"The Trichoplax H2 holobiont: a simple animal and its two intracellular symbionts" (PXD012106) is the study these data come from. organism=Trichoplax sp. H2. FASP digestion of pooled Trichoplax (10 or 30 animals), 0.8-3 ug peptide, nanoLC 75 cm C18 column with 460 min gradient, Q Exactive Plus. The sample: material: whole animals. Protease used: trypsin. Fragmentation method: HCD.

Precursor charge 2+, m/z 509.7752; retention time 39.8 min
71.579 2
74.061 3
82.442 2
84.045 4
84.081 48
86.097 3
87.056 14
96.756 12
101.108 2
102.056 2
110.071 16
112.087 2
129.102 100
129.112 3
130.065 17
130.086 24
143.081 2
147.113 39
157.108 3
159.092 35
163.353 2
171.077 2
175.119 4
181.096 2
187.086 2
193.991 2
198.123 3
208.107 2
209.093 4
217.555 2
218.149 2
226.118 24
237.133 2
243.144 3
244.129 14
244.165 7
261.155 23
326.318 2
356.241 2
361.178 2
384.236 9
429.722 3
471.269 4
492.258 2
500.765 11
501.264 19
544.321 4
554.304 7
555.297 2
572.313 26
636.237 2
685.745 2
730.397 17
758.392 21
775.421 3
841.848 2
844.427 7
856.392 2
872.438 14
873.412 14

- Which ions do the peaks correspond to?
  147.113 -> y1 +K | 261.155 -> y2 +N | 384.236 -> b3 +RQV | 471.269 -> b4 +S | 572.313 -> b5 +T | 758.392 -> b6 +W | 872.438 -> b7 +N | 129.102 -> y1-H2O | 130.086 -> y1-NH3 | 243.144 -> y2-H2O | 244.129 -> y2-NH3 | 844.427 -> y7-H2O | 554.304 -> b5-H2O | 129.112 -> a1 | 356.241 -> a3 | 544.321 -> a5 | 730.397 -> a6 | 500.765 -> p-H2O^2+ | 501.264 -> p-NH3^2+ | 74.061 -> imm(T) | 84.045 -> imm(Q-NH3) | 84.081 -> imm(K-NH3) | 87.056 -> imm(N) | 101.108 -> imm(K) | 112.087 -> imm(R-NH3) | 159.092 -> imm(W)

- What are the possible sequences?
  RQVSTWNK (prob. 0.99)